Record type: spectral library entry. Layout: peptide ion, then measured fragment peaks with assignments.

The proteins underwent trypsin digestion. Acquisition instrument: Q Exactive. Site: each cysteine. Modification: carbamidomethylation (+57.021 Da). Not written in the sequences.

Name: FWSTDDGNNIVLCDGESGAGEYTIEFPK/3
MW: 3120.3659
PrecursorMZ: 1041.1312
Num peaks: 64
217.081 3 int TD
226.155 4 y2-H2O
230.059 3
244.165 100 y2
258.108 4 int AGE
274.103 3 int GES
274.122 13 int LC
276.065 41 int CD
302.098 8 int DGE
304.344 5
306.159 18 a2
333.086 24 int CDG
334.155 23 b2
371.120 3
373.190 5 int VLC
384.151 6
389.149 14 int LCD
391.234 46 y3
402.162 3
421.187 4 b3
433.172 3
434.135 3
444.118 5
462.129 21 int CDGE
499.177 3
502.266 13 y4-H2O
504.225 3 b4-H2O
514.224 4
520.277 29 y4
575.213 5
600.629 3
629.253 4
633.361 16 y5
636.303 3
657.391 3
677.221 3
704.248 6
734.407 20 y6
799.320 4
817.331 5
897.471 28 y7
1020.372 5 b9-NH3
1026.512 12 y8
1037.395 17 b9
1068.602 15
1083.536 48 y9
1133.451 4 b10-NH3
1150.478 19 b10
1154.575 18 y10
1211.593 36 y11
1231.536 5 b11-H2O
1232.522 4 b11-NH3
1249.546 11 b11
1298.627 43 y12
1344.722 3
1360.871 3
1363.632 4
1395.651 3
1484.684 14 y14
1599.710 13 y15
1742.735 3 y16-NH3
1760.751 4
1872.830 5 y17
1880.428 3
Conf.: 99%

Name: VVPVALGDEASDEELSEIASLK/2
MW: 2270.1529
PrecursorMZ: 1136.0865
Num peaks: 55
169.134 61
171.149 11 a2
172.294 8
172.767 7
178.527 7
185.129 10
187.473 7
197.129 62
199.144 13 b2
201.034 7
202.411 6
204.087 7
214.658 7
233.165 6
240.647 6
240.805 7
242.214 6
268.166 100 int PVA
283.607 6
289.871 6
296.197 13 b3
327.245 6
347.229 12 y3
353.255 9
359.479 6
367.234 9 int VPVA
381.250 40 int PVAL
418.267 13 y4
480.318 13
531.351 8 y5
553.298 11 int PVALGD
564.520 7
579.386 8 b6
603.546 7
682.342 7
696.236 6
733.555 14
746.397 8
747.424 14 y7
753.378 7
1056.317 9
1184.164 10
1233.621 10 y11
1320.650 36 y12
1373.074 7
1391.687 24 y13
1468.231 7
1520.733 15 y14
1636.765 13
1658.952 9
1692.780 40 y16
1805.864 24 y17
1869.747 7
1876.902 11 y18
2233.549 8
Conf.: 99%

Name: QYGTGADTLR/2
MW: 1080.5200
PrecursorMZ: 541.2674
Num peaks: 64
80.659 6
81.034 11
84.045 33 immonium Q-NH3
84.082 41
86.097 81 immonium L/I
89.871 7
98.683 6
100.753 7
100.755 7
101.072 39 a1
102.056 10
104.053 6
110.072 25
112.051 7
112.087 9 immonium R-NH3
113.071 9
115.087 23
116.071 6
120.081 11
129.066 18 int GA
129.103 59
129.414 6
130.087 7
131.082 53 int GT-CO
133.043 11
136.076 68 immonium Y
141.066 18 int GT-H2O
143.082 10
147.113 23
148.562 6
156.104 6
157.134 6
157.930 6
159.077 33 int GT
173.129 6
175.119 63 y1
187.072 6 int AD
201.124 12
246.124 75
247.108 77
251.069 6
264.134 46 a2
274.119 27 b2-H2O
275.103 41 b2-NH3
279.667 6
304.343 15
359.776 5
389.251 56 y3
415.162 10
446.169 6
472.184 7
504.278 29 y4
532.262 7 precursor-H2O++
575.315 24 y5
596.353 8
632.337 88 y6
641.284 6
651.224 6
733.385 24 y7
772.396 10 y8-H2O
790.406 100 y8
807.405 6
953.469 7 y9
1010.375 6
Conf.: 99%

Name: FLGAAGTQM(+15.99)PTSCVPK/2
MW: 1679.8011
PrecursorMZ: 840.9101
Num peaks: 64
120.081 72 immonium F
129.066 6 int GA
129.102 36 y1-H2O
130.086 7 y1-NH3
138.055 7
143.118 7
147.113 28 y1
148.558 7
175.119 5
200.103 17 int GAA
203.103 8
212.102 5
223.155 33
226.155 13 y2-H2O
231.112 9
233.165 69 a2
240.098 5
242.149 9 int LGA
244.165 100 y2
249.123 5
251.150 25
258.108 5
259.180 5
261.159 39 b2
287.175 6
288.118 13
304.343 16
313.186 6 int LGAA
318.181 63 b3
331.232 5
332.207 6
340.160 5
344.196 8
347.171 5
361.223 8 a4
373.208 6
389.218 17 b4
405.176 5
415.234 6
432.260 8
454.229 6
462.292 5
503.263 7 y4
541.296 6
545.238 8 int PTSCV
613.410 5
788.397 69 y7
805.442 8
864.429 6
871.434 14 y8-CH4SO
876.476 7
885.456 16
886.459 22
935.430 7 y8
947.511 6
1063.487 6 y9
1147.594 6
1157.558 14 y11-CH4SO
1221.555 18 y11
1228.590 16 y12-CH4SO
1292.588 7 y12
1331.599 6
1420.645 5 y14
1430.667 22
Conf.: 99%